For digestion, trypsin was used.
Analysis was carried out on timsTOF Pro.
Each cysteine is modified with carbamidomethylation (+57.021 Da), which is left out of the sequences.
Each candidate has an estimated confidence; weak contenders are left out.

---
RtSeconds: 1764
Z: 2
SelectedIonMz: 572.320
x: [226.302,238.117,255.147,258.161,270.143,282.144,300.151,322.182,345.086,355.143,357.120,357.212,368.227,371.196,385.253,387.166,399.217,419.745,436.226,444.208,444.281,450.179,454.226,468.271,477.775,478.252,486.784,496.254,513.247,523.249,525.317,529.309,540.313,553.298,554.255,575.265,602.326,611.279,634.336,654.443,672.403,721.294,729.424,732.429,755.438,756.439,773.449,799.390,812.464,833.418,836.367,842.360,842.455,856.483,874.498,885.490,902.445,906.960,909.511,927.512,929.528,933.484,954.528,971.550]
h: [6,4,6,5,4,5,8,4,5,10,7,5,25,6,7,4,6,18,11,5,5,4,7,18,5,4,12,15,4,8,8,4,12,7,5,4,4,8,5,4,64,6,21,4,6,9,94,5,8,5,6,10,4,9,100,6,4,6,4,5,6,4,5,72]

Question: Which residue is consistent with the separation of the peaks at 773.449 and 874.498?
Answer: Here the gap is 101.049, a match for threonine (T) with its residue mass of 101.048.

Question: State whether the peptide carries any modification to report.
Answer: No reportable modification.

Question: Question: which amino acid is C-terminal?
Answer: Residue: arginine (R).

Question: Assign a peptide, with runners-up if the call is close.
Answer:
#1 ATPTTVSTPLR (confidence 99%)

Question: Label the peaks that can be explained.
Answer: 385.25 [y3 +PLR] | 672.40 [y6 +VST] | 773.45 [y7 +T] | 874.50 [y8 +T] | 971.55 [y9 +P] | 270.14 [b3 +ATP] | 371.20 [b4 +T] | 368.23 [y3-NH3] | 755.44 [y7-H2O] | 856.48 [y8-H2O] | 954.53 [y9-NH3] | 454.23 [b5-H2O] | 553.30 [b6-H2O]

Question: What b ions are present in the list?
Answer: b3 and b4.

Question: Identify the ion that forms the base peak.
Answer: The ion y8 gives the peak at m/z 874.498; it corresponds to the last 8 residues (TTVSTPLR), charge 1+.